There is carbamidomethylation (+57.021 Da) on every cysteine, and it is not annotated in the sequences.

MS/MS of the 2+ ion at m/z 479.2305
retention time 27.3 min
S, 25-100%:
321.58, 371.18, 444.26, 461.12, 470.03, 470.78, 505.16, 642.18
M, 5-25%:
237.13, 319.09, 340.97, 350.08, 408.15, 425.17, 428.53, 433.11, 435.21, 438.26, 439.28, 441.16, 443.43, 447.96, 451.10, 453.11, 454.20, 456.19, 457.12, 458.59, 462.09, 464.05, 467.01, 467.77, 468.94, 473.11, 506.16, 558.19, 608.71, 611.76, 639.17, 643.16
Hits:
* TDVHWSGR (0.99)
Calculated monoisotopic mass: 956.4464 Da; Mass error: +0.0 ppm; Matched intensity: 56%; Cleavages seen: 4 of 7; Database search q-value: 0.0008; Protein's organism: Escherichia coli; Precursor neutral mass: 956.446 Da; Residues whose order the peaks leave open: T1-D2, S6-R8
Peak assignments:
- 319.09: y3 +SGR
- 505.16: y4 +W
- 642.18: y5 +H
- 321.58: y5^2+
- 371.18: y6^2+ +V
- 453.11: b4
- 639.17: b5 +W
- 435.21: b4-18
- 425.17: a4
- 470.03: prec-18^2+
- 454.20: b4 isotope
- 506.16: y4 isotope
- 643.16: y5 isotope

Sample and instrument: The biological source of the sample is Escherichia coli. The study asks how formylation or acetylation of initiator methionines affects their oxidation and their enzymatic reduction by methionine sulfoxide reductases. These two runs appear to be in vitro assays of a formylated MobB N-terminal substrate reduced by MsrA or by MsrB. Enzyme: trypsin. Dissociation method: CID. The fragment scans are low resolution (about ±0.5 m/z).